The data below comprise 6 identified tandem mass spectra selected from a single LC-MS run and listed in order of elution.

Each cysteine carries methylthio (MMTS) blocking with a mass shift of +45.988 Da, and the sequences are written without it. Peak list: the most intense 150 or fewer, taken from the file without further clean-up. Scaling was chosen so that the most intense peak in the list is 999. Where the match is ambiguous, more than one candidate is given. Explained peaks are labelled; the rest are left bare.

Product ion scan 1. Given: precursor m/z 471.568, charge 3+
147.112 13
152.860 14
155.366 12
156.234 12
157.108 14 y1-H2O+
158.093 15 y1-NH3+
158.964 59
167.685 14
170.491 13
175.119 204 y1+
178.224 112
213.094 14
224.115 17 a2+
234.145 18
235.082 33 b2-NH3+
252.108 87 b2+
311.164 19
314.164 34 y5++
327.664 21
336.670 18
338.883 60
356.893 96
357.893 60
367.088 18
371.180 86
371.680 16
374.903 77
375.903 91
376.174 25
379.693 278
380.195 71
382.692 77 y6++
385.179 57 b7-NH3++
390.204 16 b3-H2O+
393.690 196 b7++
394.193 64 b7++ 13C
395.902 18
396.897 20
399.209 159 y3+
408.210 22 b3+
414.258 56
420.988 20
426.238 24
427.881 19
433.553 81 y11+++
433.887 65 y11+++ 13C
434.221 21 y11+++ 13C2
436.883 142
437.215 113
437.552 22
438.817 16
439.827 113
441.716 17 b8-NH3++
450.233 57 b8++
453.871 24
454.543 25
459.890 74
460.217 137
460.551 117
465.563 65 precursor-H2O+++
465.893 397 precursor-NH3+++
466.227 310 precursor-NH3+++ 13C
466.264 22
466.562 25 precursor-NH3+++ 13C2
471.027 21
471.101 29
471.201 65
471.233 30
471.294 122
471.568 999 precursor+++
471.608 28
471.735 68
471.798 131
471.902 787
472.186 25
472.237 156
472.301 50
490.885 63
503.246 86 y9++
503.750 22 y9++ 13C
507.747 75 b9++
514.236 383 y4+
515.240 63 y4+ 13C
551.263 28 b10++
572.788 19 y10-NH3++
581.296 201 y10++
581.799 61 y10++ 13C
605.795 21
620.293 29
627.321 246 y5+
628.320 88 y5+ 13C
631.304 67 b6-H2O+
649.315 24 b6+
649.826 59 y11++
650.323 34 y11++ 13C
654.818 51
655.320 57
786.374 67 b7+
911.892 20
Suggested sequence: NHRPGSHLDSHR
Posterior probability: 99%

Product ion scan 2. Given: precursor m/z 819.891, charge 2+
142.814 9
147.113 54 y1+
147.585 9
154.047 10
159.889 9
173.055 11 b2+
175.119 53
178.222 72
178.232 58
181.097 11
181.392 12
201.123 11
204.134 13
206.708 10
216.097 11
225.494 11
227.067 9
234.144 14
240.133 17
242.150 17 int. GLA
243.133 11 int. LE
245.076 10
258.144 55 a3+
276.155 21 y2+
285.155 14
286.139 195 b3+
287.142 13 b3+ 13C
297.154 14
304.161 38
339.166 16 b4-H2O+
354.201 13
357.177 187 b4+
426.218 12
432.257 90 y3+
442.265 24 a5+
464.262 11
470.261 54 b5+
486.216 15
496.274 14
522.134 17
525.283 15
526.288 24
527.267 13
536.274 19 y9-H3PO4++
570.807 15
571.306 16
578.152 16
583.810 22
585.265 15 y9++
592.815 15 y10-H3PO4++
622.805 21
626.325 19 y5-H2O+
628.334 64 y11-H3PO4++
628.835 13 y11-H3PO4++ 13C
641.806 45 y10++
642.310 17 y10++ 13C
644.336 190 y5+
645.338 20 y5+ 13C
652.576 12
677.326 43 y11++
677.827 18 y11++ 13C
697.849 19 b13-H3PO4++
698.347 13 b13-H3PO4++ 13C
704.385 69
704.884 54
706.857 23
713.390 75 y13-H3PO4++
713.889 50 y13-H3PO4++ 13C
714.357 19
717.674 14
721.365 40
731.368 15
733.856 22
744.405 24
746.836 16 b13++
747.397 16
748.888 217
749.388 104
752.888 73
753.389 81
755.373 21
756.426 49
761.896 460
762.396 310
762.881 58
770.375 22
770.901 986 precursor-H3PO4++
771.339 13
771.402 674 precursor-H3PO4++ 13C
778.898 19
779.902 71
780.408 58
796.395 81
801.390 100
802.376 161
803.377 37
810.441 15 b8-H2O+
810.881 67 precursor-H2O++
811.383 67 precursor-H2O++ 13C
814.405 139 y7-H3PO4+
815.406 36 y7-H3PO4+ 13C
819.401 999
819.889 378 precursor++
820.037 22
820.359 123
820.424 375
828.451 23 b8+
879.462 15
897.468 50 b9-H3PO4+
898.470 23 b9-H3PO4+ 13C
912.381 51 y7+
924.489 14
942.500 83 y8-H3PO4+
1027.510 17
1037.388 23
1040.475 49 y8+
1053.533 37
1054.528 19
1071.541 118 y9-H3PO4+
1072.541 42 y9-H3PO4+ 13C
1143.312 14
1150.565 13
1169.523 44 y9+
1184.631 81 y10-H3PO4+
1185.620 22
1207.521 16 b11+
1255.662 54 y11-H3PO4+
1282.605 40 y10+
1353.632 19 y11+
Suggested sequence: DGLALEKTS[+79.9663]PDREK
Posterior probability: 90%
Lower-ranked matches: DGLALEKT[+79.9663]SPDREK - 5%
The doubt is over which residue is modified.

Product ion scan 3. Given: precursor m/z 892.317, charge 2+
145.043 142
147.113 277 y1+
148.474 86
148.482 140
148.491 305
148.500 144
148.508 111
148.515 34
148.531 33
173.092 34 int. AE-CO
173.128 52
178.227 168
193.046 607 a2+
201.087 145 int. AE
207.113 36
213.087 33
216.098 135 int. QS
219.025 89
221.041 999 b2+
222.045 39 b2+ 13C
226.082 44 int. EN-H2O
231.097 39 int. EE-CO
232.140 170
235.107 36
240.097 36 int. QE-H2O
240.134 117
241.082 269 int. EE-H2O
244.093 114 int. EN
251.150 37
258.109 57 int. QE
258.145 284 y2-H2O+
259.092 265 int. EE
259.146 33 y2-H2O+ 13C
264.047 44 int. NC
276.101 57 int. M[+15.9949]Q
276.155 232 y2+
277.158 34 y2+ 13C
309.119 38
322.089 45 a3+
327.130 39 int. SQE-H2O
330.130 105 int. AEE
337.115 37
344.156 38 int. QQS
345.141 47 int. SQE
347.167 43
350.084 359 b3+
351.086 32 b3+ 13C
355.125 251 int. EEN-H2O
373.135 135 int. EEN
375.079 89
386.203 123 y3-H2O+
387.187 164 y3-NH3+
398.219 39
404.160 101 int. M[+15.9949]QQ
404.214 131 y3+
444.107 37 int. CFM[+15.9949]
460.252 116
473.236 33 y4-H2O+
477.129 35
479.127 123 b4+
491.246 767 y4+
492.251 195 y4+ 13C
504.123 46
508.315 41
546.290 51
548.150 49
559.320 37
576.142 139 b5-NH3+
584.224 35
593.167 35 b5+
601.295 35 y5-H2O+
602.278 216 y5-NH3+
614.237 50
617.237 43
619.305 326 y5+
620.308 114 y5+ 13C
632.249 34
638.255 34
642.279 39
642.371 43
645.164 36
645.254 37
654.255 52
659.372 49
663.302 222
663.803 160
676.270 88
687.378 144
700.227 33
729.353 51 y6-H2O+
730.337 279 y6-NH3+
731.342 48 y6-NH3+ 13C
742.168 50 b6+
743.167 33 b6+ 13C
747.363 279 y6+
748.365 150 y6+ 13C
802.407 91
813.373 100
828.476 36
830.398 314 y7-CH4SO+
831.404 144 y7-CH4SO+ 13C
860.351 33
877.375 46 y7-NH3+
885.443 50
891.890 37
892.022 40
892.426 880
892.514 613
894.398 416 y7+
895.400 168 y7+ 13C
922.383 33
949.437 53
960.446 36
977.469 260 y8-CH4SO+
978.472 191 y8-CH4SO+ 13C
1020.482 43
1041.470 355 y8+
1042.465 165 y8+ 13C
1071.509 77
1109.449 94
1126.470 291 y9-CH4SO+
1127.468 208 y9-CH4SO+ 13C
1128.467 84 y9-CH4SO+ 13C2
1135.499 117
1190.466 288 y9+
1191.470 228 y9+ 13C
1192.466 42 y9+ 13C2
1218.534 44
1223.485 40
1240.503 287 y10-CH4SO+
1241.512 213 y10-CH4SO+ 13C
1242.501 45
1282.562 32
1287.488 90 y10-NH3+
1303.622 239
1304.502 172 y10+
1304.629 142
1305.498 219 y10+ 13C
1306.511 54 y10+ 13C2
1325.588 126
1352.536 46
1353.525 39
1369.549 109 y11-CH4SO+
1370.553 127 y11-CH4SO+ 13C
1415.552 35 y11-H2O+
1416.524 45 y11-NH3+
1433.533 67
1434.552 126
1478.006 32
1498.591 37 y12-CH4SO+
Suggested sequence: CAEENCFM[+15.9949]QQSQEK isolated at M+1
Posterior probability: 99%

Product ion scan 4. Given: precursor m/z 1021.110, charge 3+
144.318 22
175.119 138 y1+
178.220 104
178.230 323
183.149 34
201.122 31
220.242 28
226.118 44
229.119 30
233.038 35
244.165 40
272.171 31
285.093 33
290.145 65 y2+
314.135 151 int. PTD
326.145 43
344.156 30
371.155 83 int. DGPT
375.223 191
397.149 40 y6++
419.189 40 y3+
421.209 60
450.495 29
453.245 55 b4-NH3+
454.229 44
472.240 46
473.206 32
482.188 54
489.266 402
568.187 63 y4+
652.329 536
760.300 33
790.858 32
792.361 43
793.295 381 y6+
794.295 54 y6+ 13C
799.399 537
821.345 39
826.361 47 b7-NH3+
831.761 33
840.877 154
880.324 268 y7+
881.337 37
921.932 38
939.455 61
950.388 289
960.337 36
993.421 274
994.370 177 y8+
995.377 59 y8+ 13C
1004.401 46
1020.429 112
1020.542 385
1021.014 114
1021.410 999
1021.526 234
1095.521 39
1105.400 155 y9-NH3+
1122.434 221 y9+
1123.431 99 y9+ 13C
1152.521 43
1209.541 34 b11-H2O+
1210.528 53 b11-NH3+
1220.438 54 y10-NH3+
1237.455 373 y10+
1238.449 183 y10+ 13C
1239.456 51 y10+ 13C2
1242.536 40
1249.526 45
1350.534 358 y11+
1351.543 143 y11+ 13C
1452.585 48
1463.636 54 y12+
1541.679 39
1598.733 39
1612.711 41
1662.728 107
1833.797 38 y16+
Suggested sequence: QNKVEEDGPTEGPTDILDQNSPQCEDR isolated at M+1
Posterior probability: 85%

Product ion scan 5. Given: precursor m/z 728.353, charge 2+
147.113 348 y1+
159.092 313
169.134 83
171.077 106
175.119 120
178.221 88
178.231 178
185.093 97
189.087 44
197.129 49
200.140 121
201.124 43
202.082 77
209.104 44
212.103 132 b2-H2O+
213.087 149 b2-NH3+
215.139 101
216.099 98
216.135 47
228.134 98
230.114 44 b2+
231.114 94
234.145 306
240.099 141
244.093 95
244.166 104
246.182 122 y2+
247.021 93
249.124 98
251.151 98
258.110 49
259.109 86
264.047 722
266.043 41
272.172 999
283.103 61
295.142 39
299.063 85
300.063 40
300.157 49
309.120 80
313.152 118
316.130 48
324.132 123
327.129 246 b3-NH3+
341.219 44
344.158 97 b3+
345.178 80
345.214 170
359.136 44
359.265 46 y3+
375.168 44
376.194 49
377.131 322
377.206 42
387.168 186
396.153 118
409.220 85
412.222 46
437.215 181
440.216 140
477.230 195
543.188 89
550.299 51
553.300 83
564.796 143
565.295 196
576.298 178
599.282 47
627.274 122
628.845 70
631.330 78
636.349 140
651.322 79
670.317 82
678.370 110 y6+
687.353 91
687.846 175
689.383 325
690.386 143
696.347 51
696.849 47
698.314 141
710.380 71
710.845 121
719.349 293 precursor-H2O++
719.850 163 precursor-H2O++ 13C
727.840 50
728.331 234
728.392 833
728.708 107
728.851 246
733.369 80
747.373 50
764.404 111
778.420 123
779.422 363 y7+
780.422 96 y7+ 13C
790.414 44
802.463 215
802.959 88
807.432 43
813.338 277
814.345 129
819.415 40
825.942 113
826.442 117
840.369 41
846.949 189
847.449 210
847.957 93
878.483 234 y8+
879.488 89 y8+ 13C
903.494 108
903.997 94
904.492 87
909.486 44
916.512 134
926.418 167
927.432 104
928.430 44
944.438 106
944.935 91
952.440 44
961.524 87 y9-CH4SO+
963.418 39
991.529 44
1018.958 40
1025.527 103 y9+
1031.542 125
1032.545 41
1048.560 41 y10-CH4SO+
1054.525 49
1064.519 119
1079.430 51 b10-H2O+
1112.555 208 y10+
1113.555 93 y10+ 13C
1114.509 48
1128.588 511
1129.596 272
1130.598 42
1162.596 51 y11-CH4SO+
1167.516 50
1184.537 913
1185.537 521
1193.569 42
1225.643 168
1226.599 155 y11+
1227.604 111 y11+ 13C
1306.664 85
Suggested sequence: QTNSM[+15.9949]VTLGCLVK
Posterior probability: 99%

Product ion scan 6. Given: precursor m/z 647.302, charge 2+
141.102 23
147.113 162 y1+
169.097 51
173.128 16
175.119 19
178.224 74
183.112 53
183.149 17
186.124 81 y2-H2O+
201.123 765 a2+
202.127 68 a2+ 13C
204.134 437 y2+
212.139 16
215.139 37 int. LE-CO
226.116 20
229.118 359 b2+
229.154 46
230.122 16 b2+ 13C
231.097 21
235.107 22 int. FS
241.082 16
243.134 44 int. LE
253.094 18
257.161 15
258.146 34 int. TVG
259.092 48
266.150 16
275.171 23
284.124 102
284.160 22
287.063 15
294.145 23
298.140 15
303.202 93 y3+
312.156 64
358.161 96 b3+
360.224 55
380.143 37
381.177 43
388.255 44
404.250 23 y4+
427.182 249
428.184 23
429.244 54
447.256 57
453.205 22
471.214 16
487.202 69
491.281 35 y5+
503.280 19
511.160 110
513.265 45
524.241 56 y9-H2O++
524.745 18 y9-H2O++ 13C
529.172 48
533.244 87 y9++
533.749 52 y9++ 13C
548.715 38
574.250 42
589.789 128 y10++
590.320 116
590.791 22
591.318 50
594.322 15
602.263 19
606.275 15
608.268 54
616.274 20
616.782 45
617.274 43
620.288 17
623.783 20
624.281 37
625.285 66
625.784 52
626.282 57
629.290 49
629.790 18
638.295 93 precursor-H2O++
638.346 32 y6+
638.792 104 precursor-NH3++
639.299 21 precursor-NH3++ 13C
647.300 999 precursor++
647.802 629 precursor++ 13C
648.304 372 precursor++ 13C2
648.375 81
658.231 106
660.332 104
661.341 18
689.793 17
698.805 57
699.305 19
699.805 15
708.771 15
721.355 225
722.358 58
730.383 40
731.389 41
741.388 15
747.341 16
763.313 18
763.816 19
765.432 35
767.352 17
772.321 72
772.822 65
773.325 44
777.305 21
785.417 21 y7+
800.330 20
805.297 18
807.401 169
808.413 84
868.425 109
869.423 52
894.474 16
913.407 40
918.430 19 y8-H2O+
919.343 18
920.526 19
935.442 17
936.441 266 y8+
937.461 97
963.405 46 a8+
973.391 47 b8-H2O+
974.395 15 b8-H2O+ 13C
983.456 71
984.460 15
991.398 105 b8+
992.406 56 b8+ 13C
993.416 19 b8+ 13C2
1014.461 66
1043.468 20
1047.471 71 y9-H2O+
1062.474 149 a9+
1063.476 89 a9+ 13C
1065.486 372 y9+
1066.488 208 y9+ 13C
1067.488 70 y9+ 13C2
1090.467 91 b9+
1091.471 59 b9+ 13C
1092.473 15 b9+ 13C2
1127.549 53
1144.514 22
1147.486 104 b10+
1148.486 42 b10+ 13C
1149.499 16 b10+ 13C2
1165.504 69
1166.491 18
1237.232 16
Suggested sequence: DLEEFFSTVGK + a sodium ion in place of a proton (+21.982 Da) (site open)
Posterior probability: 90%

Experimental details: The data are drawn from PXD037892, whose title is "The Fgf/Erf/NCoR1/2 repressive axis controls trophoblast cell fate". Organism of origin: Mus musculus. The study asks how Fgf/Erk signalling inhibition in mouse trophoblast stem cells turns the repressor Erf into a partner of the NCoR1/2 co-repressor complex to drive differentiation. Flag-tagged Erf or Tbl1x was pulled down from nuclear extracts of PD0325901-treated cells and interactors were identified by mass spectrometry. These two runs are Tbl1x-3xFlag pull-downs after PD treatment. Conditions of this sample: strain: TSGFP trophoblast stem cell line; material: trophoblast stem cells; genotype: Tbl1x-3xFlag overexpression; treatment: PD0325901; dose: 3 µM; extract: anti-FLAG co-immunoprecipitation of nuclear extract, on-bead digest; method: Orbitrap Fusion Lumos. Digestion enzyme: trypsin. Precursors were fragmented using HCD.